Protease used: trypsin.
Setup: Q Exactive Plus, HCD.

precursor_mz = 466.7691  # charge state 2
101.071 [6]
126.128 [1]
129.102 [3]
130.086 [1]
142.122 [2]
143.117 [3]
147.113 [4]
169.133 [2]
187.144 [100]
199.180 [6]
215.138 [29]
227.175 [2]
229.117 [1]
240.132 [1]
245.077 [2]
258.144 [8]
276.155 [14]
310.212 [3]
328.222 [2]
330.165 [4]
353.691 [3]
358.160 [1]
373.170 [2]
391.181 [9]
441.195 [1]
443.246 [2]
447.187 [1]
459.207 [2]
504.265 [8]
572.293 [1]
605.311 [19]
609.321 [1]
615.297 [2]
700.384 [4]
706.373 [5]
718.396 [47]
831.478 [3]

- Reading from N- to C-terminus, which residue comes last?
  Lysine, symbol K.

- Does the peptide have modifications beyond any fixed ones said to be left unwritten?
  No, none to report.

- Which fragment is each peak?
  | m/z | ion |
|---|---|
| 129.10 | y1-H2O |
| 130.09 | y1-NH3 |
| 147.11 | y1 |
| 187.14 | a2 |
| 199.18 | int LL-CO |
| 215.14 | b2 |
| 227.18 | int LL |
| 229.12 | int LD |
| 245.08 | int DE |
| 258.14 | y2-H2O |
| 276.16 | y2 |
| 310.21 | b3-H2O |
| 328.22 | b3 |
| 330.17 | int TLD |
| 358.16 | int LDE |
| 373.17 | y3-H2O |
| 391.18 | y3 |
| 443.25 | int LTLD |
| 459.21 | int TLDE |
| 504.27 | y4 |
| 605.31 | y5 |
| 700.38 | y6-H2O |
| 718.40 | y6 |
| 831.48 | y7 |

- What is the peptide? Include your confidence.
  1) TLLTLDEK [very high]

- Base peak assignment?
  What appears at m/z 187.144 is a2, namely the first 2 residues (TL), charge 1+, minus CO.